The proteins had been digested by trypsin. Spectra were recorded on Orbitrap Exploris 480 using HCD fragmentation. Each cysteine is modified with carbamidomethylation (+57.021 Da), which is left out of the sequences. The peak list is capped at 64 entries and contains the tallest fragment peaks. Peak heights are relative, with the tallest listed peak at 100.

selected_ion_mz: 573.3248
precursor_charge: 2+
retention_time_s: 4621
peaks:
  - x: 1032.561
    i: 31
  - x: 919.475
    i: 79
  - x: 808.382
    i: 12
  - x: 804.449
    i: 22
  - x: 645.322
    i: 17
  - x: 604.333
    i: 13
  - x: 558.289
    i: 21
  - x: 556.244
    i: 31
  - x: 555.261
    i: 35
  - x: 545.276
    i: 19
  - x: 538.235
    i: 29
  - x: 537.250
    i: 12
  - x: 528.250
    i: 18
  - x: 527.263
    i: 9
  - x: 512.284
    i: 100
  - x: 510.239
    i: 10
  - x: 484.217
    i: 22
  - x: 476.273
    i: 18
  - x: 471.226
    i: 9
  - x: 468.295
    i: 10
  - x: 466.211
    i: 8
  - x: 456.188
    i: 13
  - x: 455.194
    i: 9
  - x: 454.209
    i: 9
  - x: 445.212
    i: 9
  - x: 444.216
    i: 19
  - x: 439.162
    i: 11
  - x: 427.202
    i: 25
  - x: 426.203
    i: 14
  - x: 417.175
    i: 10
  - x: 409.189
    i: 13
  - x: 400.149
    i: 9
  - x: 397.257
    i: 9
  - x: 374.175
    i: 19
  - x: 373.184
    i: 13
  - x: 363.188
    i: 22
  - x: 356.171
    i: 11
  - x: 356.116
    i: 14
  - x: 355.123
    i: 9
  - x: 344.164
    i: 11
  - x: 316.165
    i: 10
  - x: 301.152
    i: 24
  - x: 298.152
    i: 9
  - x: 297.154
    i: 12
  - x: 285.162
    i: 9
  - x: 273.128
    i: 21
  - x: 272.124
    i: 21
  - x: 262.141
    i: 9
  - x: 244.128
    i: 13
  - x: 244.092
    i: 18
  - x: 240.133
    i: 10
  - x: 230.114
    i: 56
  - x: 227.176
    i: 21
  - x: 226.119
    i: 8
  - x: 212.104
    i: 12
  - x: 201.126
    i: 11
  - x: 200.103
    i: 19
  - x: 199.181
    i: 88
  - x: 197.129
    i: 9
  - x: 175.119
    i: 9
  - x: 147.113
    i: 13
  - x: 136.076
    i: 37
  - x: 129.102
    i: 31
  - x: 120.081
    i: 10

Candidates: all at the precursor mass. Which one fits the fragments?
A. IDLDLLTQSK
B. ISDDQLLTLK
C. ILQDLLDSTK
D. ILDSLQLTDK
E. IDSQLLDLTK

D
Number of matched b and y ions: 3 for A, 3 for B, 4 for C, 9 for D and 4 for E.

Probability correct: 99%
Matched peaks:
* 129.102 = y1-H2O
* 147.113 = y1
* 199.181 = a2
* 227.176 = b2
* 244.128 = y2-H2O
* 262.141 = y2
* 363.188 = y3
* 476.273 = y4
* 604.333 = y5
* 804.449 = y7
* 919.475 = y8
* 1032.561 = y9